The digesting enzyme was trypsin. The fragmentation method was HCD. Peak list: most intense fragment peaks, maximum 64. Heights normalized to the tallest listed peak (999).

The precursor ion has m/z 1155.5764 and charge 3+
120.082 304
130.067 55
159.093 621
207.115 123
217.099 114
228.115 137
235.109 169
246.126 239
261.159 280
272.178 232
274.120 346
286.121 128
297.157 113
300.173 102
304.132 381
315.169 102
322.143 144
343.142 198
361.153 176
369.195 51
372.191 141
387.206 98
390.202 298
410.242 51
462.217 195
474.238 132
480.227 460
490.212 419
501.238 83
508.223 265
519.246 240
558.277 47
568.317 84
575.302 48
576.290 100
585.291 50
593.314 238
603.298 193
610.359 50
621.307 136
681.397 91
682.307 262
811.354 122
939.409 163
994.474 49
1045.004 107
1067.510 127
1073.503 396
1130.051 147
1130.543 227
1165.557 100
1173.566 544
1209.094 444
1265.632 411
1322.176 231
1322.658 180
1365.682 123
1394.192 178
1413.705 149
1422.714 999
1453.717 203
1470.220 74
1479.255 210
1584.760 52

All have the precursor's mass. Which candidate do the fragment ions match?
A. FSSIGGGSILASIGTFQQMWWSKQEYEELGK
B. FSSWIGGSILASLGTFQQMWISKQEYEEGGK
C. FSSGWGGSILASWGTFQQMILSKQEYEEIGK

FSSWIGGSILASLGTFQQMWISKQEYEEGGK, listed as B. Matched b and y ions: 3 for A, 25 for B and 3 for C.

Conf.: secure, 99%
Peak annotations:
imm(F)	120.082
imm(W)	159.093
a2	207.115
b2-H2O	217.099
b2	235.109
internal SW-CO	246.126
y3	261.159
internal WI-CO	272.178
internal SW	274.120
internal WI	300.173
b3-H2O	304.132
internal IGGS	315.169
b3	322.143
internal SSW-H2O	343.142
internal SSW	361.153
internal SWI-H2O	369.195
y4-H2O	372.191
internal SWI	387.206
y4	390.202
internal SSWI	474.238
a4	480.227
b4-H2O	490.212
y5-H2O	501.238
b4	508.223
y5	519.246
a5	593.314
b5-H2O	603.298
b5	621.307
y6	682.307
y7	811.354
y8	939.409
y16(2+)	994.474
y17(2+)	1045.004
y9	1067.510
y18(2+)	1073.503
y19(2+)	1130.051
y19(2+) isotope	1130.543
y20(2+)	1173.566
y21(2+)	1209.094
y22(2+)	1265.632
y23(2+)	1322.176
y24(2+)	1365.682
y25(2+)	1394.192
y26-H2O(2+)	1413.705
y26(2+)	1422.714
y12	1453.717
y27(2+)	1479.255
y13	1584.760